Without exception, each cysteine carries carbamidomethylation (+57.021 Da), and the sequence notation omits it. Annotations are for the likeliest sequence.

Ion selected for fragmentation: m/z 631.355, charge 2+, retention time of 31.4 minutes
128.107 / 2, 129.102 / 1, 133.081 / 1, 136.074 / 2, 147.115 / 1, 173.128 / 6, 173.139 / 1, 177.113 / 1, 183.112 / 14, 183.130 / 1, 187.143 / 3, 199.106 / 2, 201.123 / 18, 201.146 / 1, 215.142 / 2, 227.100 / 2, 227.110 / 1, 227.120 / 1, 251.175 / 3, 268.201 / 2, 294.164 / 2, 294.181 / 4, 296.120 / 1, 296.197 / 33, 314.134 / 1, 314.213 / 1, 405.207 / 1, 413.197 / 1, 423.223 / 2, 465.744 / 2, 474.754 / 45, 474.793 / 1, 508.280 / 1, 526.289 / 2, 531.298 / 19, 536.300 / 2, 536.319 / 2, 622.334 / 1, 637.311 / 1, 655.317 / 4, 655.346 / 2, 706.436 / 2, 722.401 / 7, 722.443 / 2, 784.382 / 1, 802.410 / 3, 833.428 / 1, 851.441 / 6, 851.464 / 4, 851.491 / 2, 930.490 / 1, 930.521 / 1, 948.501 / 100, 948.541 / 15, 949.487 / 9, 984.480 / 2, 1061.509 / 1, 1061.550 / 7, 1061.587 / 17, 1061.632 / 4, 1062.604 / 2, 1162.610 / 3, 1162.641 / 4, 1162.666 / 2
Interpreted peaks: y1 +K (147.115), y2 +F (294.181), y3 +E (423.223), y4 +L (536.300), y6 +SV (722.401), y7 +E (851.441), y8 +P (948.501), y8++ (474.754), y9 +L (1061.587), y9++ (531.298), y10 +T (1162.641), b2 +VT (201.123), b3 +L (314.213), y1-H2O (129.102), y3-H2O (405.207), y7-H2O (833.428), y8-H2O (930.490), y8-H2O++ (465.744), b2-H2O (183.112), b3-H2O (296.197), a2 (173.128), internal-PE-CO (199.106), internal-PE (227.100), internal-PES (314.134), internal-PESVL (526.289)
Peptide: VTLPESVLEFK
Confidence: 0.99
PTMs: none
Elemental formula: C59H96N12O18
Monoisotopic mass: 1260.6966 Da
Share of listed intensity explained: 75%
Cleavages seen: 9 of 10
Taxon: Opisthorchis viverrini
Neutral mass: 1260.695 Da
Residues the ladder does not order: S6-V7

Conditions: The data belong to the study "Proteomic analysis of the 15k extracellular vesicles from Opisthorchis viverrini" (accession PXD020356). The specimen is from Opisthorchis viverrini. 15k EVs trypsin-shaved for surface peptides; sonicated to release cargo; pellet solubilised in Triton X-100/SDS for membrane proteins; SDS-PAGE in-gel digestion; Zip-Tip desalting; nanoLC C18 3-40% acetonitrile gradient; TripleTOF 6600 positive-mode IDA. Conditions of this sample: material: extracellular vesicles pelleting at 15,000 g (microvesicles); extract: EV cargo (luminal) proteins. The sample was digested using trypsin. Instrument | TripleTOF 6600.